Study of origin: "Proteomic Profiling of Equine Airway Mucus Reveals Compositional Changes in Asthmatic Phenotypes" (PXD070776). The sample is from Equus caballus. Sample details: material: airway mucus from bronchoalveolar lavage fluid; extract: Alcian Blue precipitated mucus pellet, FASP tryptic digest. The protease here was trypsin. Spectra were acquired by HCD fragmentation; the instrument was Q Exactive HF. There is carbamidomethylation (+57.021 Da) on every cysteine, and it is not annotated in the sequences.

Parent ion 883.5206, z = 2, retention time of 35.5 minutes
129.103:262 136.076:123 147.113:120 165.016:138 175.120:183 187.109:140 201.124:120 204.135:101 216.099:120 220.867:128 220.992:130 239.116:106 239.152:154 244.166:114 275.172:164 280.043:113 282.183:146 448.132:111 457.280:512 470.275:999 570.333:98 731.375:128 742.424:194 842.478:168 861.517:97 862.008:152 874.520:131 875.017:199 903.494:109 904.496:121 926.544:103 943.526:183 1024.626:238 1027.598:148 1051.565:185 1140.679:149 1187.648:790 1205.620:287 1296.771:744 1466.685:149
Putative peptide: VRVN(+0.98)GVLTALPVSVAGGR (confidence 0.90)
Modified residues: deamidation on N4
Monoisotopic mass: 1765.0210 Da
Matched intensity: 41%
Bonds covered: 6 of 17
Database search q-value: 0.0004
From protein: Fc gamma binding protein (FCGBP, A0A3Q2I7S8)
Neutral mass: 1765.027 Da
Fragment assignments:
175.120 y1 +R
742.424 y8
926.544 y10 +AL
1027.598 y11 +T
1140.679 y12 +L
1296.771 y14 +GV
470.275 b4
1024.626 b10
239.152 b2-NH3
874.520 parent-H2O 2+
875.017 parent-NH3 2+
282.183 int ALP